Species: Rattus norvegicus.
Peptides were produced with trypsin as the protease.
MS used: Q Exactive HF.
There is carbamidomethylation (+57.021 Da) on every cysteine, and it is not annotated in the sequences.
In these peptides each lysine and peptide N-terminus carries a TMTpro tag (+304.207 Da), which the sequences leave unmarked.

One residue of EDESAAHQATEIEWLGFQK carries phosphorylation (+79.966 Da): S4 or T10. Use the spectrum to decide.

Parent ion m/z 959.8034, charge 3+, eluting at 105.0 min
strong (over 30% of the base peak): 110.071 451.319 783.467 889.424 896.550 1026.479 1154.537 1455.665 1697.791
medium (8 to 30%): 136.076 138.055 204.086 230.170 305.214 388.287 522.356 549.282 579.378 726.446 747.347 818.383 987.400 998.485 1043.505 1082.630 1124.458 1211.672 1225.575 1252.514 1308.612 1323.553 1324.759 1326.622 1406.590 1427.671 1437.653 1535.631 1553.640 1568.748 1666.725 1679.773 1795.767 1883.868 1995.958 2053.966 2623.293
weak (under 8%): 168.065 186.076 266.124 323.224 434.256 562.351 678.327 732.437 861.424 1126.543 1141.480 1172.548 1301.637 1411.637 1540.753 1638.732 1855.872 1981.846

Assigned site S4: EDES[Phospho]AAHQATEIEWLGFQK. Supporting ion data: b6 at 987.400, b8 at 1252.514 and b9 at 1323.553. Fit: S4, not T10.

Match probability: 99%
Assigned peaks:
451.32  y1
579.38  y2
726.45  y3
783.47  y4
896.55  y5
1082.63  y6
1211.67  y7
1324.76  y8
434.26  b1
549.28  b2
678.33  b3
987.40  b6
1124.46  b7
1252.51  b8
1323.55  b9
1553.64  b11
1666.73  b12
1795.77  b13
1981.85  b14
562.35  y2-NH3
747.35  b4-H3PO4
818.38  b5-H3PO4
889.42  b6-H3PO4
1026.48  b7-H3PO4
1154.54  b8-H3PO4
1225.58  b9-H3PO4
1326.62  b10-H3PO4
1406.59  b10-H2O
1455.67  b11-H3PO4
1535.63  b11-H2O
1568.75  b12-H3PO4
1697.79  b13-H3PO4
1883.87  b14-H3PO4
2053.97  b16-H3PO4
1638.73  a12
266.12  int. HQ
110.07  imm(H)
305.21  tag ion